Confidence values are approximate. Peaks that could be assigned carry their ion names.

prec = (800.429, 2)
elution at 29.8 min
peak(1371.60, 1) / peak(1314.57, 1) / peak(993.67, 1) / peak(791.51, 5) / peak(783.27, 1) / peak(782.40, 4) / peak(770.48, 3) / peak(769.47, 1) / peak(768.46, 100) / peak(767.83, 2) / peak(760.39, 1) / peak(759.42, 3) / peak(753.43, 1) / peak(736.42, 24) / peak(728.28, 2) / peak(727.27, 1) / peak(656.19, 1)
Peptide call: [+229.1629]-TM[+15.9949]ELAAQSM[+15.9949]K[+229.1629]
Conf.: 60%
Other candidates: none found

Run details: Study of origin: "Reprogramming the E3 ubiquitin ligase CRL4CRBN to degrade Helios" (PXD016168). This sample is of Homo sapiens origin. For digestion, trypsin was used. Acquisition: CID on Orbitrap Fusion Lumos. The fragment scans are low resolution (about ±0.5 m/z).